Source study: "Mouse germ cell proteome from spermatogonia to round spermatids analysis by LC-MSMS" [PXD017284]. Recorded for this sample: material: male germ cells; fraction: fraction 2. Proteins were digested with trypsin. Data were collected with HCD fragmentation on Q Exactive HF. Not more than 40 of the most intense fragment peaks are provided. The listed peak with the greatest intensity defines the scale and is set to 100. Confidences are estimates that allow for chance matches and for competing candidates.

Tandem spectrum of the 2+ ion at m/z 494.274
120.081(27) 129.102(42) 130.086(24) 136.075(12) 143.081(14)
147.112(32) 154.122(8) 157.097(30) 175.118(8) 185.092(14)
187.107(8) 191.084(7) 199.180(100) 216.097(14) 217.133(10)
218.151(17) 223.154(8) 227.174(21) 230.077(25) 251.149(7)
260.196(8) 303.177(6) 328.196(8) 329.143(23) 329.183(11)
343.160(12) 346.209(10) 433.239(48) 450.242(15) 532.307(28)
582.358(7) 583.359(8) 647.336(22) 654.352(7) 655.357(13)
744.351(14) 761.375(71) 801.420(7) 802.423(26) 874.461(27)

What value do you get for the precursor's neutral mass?
986.533 Da, calculated as (m/z − 1.00728) × 2.

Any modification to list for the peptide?
Modifications to report: none.

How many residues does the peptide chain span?
9 residues in total.

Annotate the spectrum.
{"y1-H2O": 129.102, "y1-NH3": 130.086, "y1": 147.112, "internal VS": 187.107, "a2": 199.180, "internal SQ": 216.097, "y2": 218.151, "b2": 227.174, "internal ND": 230.077, "y3-H2O": 328.196, "internal NDV": 329.143, "y3-NH3": 329.183, "internal LND": 343.160, "y3": 346.209, "y4": 433.239, "y5": 532.307, "y6": 647.336, "y7-NH3": 744.351, "y7": 761.375, "y8": 874.461}

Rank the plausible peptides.
ILNDVSQAK
Confidence in the match: almost certain, 99%
Runners-up: none found

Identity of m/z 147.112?
m/z 147.112 is assigned as y1, that is, the last residue (K), charge 1+.

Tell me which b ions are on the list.
b2.

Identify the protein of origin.
Peroxisomal carnitine O-octanoyltransferase (Crot, Q9DC50), residues 376 to 384.